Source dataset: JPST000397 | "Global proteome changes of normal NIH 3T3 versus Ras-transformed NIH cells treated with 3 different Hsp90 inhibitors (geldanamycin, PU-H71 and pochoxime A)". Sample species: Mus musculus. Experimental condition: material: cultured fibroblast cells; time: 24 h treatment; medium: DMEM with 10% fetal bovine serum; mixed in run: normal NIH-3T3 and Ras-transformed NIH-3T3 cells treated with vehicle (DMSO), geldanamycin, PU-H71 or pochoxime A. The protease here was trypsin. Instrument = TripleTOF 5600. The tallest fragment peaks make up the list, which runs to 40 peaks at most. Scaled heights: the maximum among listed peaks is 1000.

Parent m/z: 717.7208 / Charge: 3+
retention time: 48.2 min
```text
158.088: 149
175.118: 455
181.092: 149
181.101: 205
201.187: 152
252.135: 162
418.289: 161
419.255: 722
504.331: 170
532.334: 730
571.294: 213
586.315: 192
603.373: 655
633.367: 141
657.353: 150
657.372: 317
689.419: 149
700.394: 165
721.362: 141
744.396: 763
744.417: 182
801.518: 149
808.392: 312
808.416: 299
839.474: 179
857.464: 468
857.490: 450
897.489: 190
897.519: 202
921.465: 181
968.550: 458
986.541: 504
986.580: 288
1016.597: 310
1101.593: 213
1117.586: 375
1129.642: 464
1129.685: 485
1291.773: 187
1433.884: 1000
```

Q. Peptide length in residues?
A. The peptide is 17 residues long.

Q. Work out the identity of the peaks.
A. 175.118 y1; 721.362 y6; 808.392 y7; 921.465 y8; 419.255 b1; 532.334 b2; 603.373 b3; 986.541 b7; 1117.586 b8; 744.396 y7-64; 1101.593 y10-64; 700.394 b4-17; 897.519 b6-18; 968.550 b7-18; 504.331 a2

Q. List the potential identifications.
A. (itraq8)-NIANPTAMLLSATNM(ox)LR
Estimated probability: 99%

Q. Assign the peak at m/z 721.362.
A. m/z 721.362 is assigned as y6, that is, the last 6 residues (ATNMLR), charge 1+.

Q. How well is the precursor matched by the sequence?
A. From the calculated m/z, 717.7238, an error of -4.1 ppm follows.